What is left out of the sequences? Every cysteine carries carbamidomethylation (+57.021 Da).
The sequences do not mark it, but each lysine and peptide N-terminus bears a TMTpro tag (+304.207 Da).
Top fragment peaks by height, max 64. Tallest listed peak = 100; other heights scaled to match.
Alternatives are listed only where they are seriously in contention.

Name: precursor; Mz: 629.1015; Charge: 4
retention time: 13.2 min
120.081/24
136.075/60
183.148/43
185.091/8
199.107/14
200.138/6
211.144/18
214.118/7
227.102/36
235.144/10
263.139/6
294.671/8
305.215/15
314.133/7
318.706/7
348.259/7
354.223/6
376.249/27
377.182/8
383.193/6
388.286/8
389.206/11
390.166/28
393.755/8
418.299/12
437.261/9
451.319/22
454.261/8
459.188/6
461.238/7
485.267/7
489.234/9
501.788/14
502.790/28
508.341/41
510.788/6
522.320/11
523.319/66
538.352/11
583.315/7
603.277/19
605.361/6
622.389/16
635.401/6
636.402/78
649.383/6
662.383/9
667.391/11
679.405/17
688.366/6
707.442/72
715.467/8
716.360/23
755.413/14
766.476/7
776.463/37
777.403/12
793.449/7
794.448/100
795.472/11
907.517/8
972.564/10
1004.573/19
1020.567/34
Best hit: AFLASPEYVNLPIN(deam)GNGK (prob. 80%)
Neutral mass: 2512.377 Da
Ion assignments: 451.319 -> y1, 508.341 -> y2, 622.389 -> y3, 679.405 -> y4, 907.517 -> y6, 454.261 -> y6 2+, 1004.573 -> y7, 502.790 -> y7 2+, 376.249 -> b1, 523.319 -> b2, 636.402 -> b3, 707.442 -> b4, 1020.567 -> b7, 605.361 -> y3-NH3, 662.383 -> y4-NH3, 777.403 -> y5-NH3, 389.206 -> y5-NH3 2+, 776.463 -> b5-H2O, 348.259 -> a1, 183.148 -> internal LP-CO, 185.091 -> internal SP, 199.107 -> internal PE-CO, 211.144 -> internal LP, 214.118 -> internal VN, 227.102 -> internal PE, 235.144 -> internal YV-CO, 263.139 -> internal YV, 314.133 -> internal SPE, 377.182 -> internal YVN, 383.193 -> internal PIN(deam)G, 390.166 -> internal PEY, 489.234 -> internal PEYV, 603.277 -> internal PEYVN, 716.360 -> internal PEYVNL, 120.081 -> imm F, 136.075 -> imm Y, 305.215 -> intact tag

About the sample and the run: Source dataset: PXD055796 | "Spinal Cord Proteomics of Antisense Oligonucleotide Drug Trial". The sample was taken from Homo sapiens. Sample details: run type: fraction series; material: spinal cord tissue; extract: high-pH reversed-phase peptide fraction; fraction: 06. The digest was prepared with trypsin. The peptide ions were fragmented by HCD; the mass spectrometer was Orbitrap Astral.